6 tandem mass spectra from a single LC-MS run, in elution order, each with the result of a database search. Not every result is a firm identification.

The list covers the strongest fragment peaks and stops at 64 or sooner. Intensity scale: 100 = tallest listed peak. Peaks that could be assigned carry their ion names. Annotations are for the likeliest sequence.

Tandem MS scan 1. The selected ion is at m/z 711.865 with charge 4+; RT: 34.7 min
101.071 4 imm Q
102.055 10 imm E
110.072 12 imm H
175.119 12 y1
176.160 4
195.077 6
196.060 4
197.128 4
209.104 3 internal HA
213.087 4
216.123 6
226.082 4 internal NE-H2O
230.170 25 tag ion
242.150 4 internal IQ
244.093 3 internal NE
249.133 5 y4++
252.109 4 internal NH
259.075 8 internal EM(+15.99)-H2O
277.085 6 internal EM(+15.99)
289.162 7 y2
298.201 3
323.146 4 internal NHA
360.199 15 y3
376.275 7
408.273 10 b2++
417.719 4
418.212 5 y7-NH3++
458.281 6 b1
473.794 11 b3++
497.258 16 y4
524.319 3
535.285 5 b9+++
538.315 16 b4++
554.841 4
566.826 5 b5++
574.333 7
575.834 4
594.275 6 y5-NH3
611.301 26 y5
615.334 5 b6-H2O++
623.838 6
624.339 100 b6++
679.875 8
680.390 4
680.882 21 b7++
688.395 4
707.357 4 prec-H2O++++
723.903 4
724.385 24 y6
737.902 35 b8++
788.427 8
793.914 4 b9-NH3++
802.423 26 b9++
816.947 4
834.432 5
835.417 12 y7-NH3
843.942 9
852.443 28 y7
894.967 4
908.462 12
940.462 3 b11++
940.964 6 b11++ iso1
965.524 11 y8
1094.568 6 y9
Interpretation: (+229.16)-K(+100.02)K(+229.16)MEGDLNEM(+15.99)EIQLNHANR [highly likely, 90%]
Molecular formula: C113[13C]8H200N32[15N]2O40S2 | Share of listed intensity explained: 80%

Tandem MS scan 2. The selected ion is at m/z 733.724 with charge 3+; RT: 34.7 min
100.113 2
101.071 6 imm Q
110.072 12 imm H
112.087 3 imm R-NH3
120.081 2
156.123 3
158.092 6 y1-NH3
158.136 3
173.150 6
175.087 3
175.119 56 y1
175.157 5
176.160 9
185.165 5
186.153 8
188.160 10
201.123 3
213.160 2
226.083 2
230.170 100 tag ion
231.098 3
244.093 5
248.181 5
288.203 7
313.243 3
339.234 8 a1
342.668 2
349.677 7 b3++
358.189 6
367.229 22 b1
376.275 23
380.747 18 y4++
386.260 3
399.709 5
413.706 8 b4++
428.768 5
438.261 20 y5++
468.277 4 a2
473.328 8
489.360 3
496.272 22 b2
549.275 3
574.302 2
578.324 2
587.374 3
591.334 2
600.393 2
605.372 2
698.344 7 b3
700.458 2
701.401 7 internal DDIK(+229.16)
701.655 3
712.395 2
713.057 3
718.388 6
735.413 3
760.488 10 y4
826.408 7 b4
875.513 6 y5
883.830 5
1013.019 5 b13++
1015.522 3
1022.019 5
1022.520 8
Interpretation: (+229.16)-HEW(+15.99)QVNGLDDIK(+229.16)DR [highly likely, 90%]
Molecular formula: C90[13C]8H153N25[15N]2O30 | Share of listed intensity explained: 63% | Taxon: Mus musculus

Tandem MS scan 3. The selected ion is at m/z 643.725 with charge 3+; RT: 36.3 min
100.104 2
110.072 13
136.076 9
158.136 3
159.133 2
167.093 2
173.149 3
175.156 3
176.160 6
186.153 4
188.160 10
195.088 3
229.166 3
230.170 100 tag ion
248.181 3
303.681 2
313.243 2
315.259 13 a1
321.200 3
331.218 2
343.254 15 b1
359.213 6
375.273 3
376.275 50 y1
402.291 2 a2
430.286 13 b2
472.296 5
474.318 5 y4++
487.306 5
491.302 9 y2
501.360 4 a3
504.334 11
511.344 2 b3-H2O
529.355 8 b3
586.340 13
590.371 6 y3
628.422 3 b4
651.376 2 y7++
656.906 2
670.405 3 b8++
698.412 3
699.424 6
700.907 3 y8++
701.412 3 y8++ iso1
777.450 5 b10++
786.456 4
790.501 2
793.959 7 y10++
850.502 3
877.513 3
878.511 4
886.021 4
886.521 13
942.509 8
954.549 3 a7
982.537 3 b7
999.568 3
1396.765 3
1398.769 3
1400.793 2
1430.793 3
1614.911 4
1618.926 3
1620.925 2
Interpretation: (+229.16)-LSVVD(-18.01)QEK(+229.16)VDK(+229.16) [more likely than not, 80%]; else (+229.16)-LSVVDQE(-18.01)K(+229.16)VDK(+229.16) [less likely, 10%]
The fragments leave the site open.
Taxon: Mus musculus

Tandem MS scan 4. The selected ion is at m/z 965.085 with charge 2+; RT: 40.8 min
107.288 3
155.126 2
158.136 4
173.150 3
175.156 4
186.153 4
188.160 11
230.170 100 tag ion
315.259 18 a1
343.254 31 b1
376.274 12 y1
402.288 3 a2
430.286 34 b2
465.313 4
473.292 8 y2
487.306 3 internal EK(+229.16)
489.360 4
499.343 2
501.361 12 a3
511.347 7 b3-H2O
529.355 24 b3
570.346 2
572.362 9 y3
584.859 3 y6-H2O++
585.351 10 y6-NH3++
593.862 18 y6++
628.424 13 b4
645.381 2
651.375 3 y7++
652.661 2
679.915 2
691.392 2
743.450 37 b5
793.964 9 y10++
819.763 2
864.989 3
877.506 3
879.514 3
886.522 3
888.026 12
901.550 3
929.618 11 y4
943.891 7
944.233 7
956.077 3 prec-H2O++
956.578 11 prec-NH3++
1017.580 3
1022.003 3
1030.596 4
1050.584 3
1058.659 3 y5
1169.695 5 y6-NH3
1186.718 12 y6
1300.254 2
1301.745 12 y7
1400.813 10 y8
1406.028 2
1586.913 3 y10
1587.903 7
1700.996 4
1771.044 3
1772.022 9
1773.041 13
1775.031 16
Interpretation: (+229.16)-LSVVDQEK(+229.16)VD(-18.01)K(+229.16) [highly likely, 90%]
Molecular formula: C78[13C]12H152N17[15N]3O25 | Share of listed intensity explained: 72% | Taxon: Mus musculus

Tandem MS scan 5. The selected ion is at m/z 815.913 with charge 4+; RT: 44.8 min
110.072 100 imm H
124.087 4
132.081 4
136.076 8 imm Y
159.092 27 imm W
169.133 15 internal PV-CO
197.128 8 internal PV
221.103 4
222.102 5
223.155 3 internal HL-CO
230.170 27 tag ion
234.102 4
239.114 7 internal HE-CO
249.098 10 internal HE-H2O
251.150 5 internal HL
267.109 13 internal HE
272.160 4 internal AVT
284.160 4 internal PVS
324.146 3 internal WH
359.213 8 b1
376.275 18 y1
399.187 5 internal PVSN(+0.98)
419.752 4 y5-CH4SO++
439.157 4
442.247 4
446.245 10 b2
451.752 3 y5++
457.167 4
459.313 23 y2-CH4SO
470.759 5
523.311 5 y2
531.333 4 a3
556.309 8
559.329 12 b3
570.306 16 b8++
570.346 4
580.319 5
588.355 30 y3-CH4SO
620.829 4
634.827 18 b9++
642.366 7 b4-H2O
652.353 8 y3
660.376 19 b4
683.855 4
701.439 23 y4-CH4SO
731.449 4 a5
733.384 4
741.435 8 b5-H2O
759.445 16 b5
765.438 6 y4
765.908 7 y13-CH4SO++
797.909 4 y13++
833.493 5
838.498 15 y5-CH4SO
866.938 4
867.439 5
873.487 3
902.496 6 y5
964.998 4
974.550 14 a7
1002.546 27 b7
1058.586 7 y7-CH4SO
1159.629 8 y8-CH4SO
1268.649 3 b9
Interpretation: (+229.16)-ESITVGWHEPVSN(+0.98)GGSAVTGYHLEM(+15.99)K(+229.16) [more likely than not, 80%]

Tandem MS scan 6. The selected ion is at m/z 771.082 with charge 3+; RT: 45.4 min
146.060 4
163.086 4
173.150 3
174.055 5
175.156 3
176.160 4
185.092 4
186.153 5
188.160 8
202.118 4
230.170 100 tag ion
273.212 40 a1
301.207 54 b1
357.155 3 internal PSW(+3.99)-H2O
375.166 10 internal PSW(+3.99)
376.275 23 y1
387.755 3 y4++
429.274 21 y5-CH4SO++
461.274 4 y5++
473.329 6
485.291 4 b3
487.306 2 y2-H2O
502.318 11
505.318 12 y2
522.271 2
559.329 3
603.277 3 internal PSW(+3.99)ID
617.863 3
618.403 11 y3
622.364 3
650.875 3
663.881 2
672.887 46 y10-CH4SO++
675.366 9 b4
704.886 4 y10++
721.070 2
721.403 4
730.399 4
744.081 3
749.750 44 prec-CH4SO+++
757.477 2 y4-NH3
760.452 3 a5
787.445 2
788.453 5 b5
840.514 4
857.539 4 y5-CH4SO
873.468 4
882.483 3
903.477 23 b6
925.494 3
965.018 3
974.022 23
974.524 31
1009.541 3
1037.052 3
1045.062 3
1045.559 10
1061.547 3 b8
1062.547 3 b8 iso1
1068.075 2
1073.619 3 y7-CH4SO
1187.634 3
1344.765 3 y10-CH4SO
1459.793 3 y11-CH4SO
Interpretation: (+229.16)-APSW(+3.99)IDTGLSEM(+15.99)RLEK(+229.16) [highly likely, 90%]
Molecular formula: C95[13C]8H169N23[15N]2O32S | Share of listed intensity explained: 70% | Taxon: Mus musculus

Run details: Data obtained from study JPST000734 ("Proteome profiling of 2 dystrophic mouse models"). The biological source of the sample is Mus musculus. Muscle cryosections lysed in SDS, filter-aided digestion with trypsin, TMT10plex labelling, IPG-IEF pH 3.7-4.9 peptide fractionation; nanoLC C18 with DMSO/formic acid gradient, Q Exactive data-dependent top-5 HCD. Sample details: strain: C57BL/6 background; material: tibialis anterior muscle; health: mixed: healthy and Duchenne muscular dystrophy models; multiplexed genotypes: wild type, mdx, mdx52 (3 mice each); fraction: IEF fraction 59. Proteins were proteolysed with trypsin. Data were collected with HCD fragmentation on Q Exactive.